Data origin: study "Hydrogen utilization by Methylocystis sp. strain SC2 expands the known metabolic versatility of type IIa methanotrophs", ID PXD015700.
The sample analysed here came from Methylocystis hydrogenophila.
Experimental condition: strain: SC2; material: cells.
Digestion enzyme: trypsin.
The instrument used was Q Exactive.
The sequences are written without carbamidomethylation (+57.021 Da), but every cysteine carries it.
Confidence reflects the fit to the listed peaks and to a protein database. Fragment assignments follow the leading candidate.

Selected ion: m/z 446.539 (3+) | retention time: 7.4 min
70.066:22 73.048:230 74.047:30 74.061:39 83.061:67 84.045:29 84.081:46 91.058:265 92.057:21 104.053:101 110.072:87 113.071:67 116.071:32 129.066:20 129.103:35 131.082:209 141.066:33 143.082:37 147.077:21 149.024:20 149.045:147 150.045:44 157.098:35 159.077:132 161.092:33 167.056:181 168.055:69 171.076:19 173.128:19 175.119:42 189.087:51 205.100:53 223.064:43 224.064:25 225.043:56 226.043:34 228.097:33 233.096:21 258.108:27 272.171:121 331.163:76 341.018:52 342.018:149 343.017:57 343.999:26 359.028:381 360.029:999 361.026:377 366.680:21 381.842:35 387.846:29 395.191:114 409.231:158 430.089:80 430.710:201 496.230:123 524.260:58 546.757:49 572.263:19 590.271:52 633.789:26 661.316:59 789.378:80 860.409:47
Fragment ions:
ion	m/z
Imm-P	70.066
Imm-T	74.061
Imm-M	104.053
Imm-H	110.072
a2	131.082
b2-H2O	141.066
b2	159.077
y1	175.119
b3-H2O	228.097
y2	272.171
y5++	331.163
y6++	366.680
y7++	395.191
y3	409.231
y8++	430.710
y9++	496.230
y4	524.260
y10++	546.757
y11++	590.271
y12++	633.789
y5	661.316
y7	789.378
y8	860.409
Possible sequences: {"ASSTMAGAHDHPR": 0.99}
Molecular formula: C53H84N20O19S
Share of listed intensity explained: 32%
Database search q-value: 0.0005
Precursor neutral mass: 1336.595 Da